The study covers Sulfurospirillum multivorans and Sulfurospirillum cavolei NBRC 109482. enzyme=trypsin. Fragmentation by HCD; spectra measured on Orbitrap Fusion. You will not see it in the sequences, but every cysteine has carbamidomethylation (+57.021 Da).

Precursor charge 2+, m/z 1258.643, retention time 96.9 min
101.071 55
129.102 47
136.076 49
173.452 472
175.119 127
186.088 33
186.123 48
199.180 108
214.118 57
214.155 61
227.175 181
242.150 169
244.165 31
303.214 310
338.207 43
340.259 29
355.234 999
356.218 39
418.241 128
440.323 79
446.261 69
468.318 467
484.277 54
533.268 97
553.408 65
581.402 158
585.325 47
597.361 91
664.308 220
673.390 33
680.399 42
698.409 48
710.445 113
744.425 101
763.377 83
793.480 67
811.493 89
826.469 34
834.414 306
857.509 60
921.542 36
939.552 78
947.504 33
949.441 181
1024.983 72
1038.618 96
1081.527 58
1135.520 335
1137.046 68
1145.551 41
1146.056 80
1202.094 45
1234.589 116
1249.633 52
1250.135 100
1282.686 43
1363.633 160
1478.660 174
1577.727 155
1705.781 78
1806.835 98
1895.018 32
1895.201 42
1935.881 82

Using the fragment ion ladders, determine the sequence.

Since the precursor at m/z 1258.643 has charge 2+, its neutral mass is 2515.271 Da.

y series, reading in from the C-terminus, initial value water plus a proton (19.018):
y1 175.119: +156.101 = R
y2 303.214: +128.095 = K
y3 418.241: +115.027 = D
y4 533.268: +115.027 = D
y5 664.308: +131.040 = M
y6 763.377: +99.069 = V
y7 834.414: +71.037 = A
y8 949.441: +115.027 = D
y9 1135.520: +186.079 = W
y10 1234.589: +99.069 = V
y11 1363.633: +129.044 = E
y12 1478.660: +115.027 = D
y13 1577.727: +99.067 = V
y14 1705.781: +128.054 = Q
y15 1806.835: +101.054 = T
y16 1935.881: +129.046 = E
Delta mass, final y ion to intact peptide (MH+): 580.40 = an unresolved gap

Starting from a proton (1.007), the b series reads from the N-terminus:
b2 227.175: +226.168 = a mass that would fit L/I + L/I
b3 355.234: +128.059 = Q
b4 468.318: +113.084 = L/I
b5 581.402: +113.084 = L/I
b6 710.445: +129.043 = E
b7 811.493: +101.048 = T
b8 939.552: +128.059 = Q
b9 1038.618: +99.066 = V
b11 1282.686: +244.068 = a mass that would fit D + E

From these steps alone: <226.168>QLLETQVDEVWDAVMDDKR. I and L are not distinguished.

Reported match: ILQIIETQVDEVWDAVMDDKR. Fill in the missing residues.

226.168: IL, 226.168 by calculation
Calculated mass 2515.263 Da; observed 2515.271 Da.

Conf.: 99%
Matched peaks: 101.07 = Imm-Q, 175.12 = y1, 199.18 = a2, 214.16 = int(LQ-CO), 227.18 = b2, 242.15 = int(LQ), 303.21 = y2, 338.21 = b3-NH3, 355.23 = b3, 356.22 = int(IIE), 418.24 = y3, 440.32 = a4, 468.32 = b4, 484.28 = int(QIIE), 533.27 = y4, 553.41 = a5, 581.40 = b5, 664.31 = y5, 710.45 = b6, 763.38 = y6, 793.48 = b7-H2O, 811.49 = b7, 834.41 = y7, 921.54 = b8-H2O, 939.55 = b8, 949.44 = y8, 1024.98 = y17²⁺, 1038.62 = b9, 1081.53 = y18²⁺, 1135.52 = y9, 1137.05 = y19-NH3²⁺, 1145.55 = y19²⁺, 1146.06 = y19²⁺ isotope, 1202.09 = y20²⁺, 1234.59 = y10, 1249.63 = prec-H2O²⁺, 1250.14 = prec-NH3²⁺, 1282.69 = b11, 1363.63 = y11, 1478.66 = y12, 1577.73 = y13, 1705.78 = y14, 1806.84 = y15, 1935.88 = y16